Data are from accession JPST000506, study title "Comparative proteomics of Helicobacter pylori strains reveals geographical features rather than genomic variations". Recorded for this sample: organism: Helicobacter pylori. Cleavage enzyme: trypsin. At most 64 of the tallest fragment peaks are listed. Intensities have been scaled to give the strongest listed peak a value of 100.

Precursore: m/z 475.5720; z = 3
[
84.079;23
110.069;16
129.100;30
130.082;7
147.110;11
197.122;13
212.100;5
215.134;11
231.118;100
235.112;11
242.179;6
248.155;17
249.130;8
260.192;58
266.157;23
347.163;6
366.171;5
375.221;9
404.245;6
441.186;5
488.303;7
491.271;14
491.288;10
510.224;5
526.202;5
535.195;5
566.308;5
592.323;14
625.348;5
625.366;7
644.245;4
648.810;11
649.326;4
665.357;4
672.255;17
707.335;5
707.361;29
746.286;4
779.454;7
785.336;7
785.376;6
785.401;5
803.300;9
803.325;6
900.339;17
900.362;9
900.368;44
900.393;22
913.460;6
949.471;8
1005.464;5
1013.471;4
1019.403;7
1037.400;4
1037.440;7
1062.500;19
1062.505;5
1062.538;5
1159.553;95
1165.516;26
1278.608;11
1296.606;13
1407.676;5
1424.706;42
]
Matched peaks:
- y1 +K, 147.110
- y2 +L, 260.192
- y3 +D, 375.221
- y4 +I, 488.303
- y5 +H, 625.366
- y6 +C[Carbamidomethyl], 785.401
- y8 +GY, 1005.464
- y9 +G, 1062.505
- y10 +P, 1159.553
- y11 +H, 1296.606
- y11(2+), 648.810
- b2 +KH, 266.157
- b10, 1165.516
- b11 +L, 1278.608
- b2-H2O, 248.155
- b2-NH3, 249.130
- parent, 1424.706
- internal PGG, 212.100
- internal C[Carbamidomethyl]HID, 526.202
- internal PGGYC[Carbamidomethyl], 535.195
- internal PGGYC[Carbamidomethyl]H, 672.255
- immonium K-NH3, 84.079
- immonium H, 110.069
ID: KHPGGYC[Carbamidomethyl]HIDLK (firm, 99%)
Formula: C63H97N19O17S
Calculated monoisotopic mass: 1423.7031 Da
Intensity explained: 46%
Bonds covered: 10 of 11
Protein: Peptide methionine sulfoxide reductase MsrA/MsrB (msrAB, Q9ZMK8)
Protein positions: 178-189
Species: Helicobacter pylori
Observed mass: 1423.694 Da
Residues the ladder does not order: G5-Y6